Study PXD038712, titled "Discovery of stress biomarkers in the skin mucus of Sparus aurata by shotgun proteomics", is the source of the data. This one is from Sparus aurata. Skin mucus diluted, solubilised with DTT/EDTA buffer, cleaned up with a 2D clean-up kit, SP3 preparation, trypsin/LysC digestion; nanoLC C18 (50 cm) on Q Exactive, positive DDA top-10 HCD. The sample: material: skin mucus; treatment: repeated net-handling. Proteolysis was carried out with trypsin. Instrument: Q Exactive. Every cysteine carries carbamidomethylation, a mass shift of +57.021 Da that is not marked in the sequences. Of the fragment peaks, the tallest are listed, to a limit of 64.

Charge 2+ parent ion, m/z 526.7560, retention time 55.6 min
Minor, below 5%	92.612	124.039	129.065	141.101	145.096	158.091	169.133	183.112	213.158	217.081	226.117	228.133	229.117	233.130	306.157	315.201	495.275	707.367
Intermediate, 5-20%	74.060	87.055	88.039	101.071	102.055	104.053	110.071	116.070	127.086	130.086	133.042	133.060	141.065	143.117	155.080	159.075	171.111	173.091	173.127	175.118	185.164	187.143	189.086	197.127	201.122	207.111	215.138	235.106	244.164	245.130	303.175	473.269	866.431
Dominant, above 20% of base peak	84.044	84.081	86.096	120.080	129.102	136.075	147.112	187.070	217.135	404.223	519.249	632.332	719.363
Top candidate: GEFSLDTAGR
Estimated confidence: 99%
Could also be: nothing close
PTMs: none
Elemental formula: C44H69N13O17
Precursor error: +3.8 ppm
Bonds covered: 7 of 9
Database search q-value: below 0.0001
Source protein: Glycine--tRNA ligase (GARS1, A0A671WH87)
Location: 558-567
Organism: Sparus aurata
Observed mass: 1051.497 Da
Residues whose order the peaks leave open: G1-E2, A8-G9
Annotated peaks: y1 = 175.118, y3 = 303.175, y4 = 404.223, y5 = 519.249, y6 = 632.332, y7 = 719.363, y8 = 866.431, b2 = 187.070, y1-NH3 = 158.091, a2 = 159.075, internal AG-CO = 101.071, internal AG = 129.065, internal TA-CO = 145.096, internal TA-H2O = 155.080, internal TA = 173.091, internal SL-CO = 173.127, internal SL-H2O = 183.112, internal DT-CO = 189.086, internal SL = 201.122, internal FS-CO = 207.111, internal DT = 217.081, internal LD = 229.117, internal FS = 235.106, immonium T = 74.060, immonium E-H2O = 84.044, immonium L/I = 86.096, immonium D = 88.039, immonium E = 102.055, immonium F = 120.080